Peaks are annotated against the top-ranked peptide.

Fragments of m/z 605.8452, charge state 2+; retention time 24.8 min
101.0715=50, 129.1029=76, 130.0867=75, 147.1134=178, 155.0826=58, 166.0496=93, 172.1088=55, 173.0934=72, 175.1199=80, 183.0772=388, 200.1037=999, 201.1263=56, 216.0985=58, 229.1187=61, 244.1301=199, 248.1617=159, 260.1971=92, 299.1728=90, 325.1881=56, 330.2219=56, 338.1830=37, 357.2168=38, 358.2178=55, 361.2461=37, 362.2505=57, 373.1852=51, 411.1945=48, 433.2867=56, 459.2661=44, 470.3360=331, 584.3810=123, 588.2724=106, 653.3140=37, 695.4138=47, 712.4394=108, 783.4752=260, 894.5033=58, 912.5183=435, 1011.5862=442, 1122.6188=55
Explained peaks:
* 147.1134 = y1
* 260.1971 = y2
* 470.3360 = y4
* 584.3810 = y5
* 712.4394 = y6
* 783.4752 = y7
* 912.5183 = y8
* 1011.5862 = y9
* 200.1037 = b2
* 299.1728 = b3
* 129.1029 = y1-H2O
* 130.0867 = y1-NH3
* 695.4138 = y6-NH3
* 894.5033 = y8-H2O
* 1122.6188 = y10-NH3
* 183.0772 = b2-NH3
* 172.1088 = a2
* 201.1263 = internal VE-CO
* 229.1187 = internal VE
* 325.1881 = internal NPI
* 101.0715 = Imm-Q
Match: AQVEAQNPIIK
Est. probability: 99%
Formula: C53H91N15O17
Error: +3.4 ppm
Bond coverage: 8 of 10
Measured neutral mass: 1209.676 Da

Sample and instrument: This sample is of Saccharomyces cerevisiae origin. Conditions of this sample: material: mitochondria; genotype: wild type; method: Orbitrap Exploris 480, DDA positive mode. Digestion enzyme: trypsin. For these spectra the fragmentation method was HCD.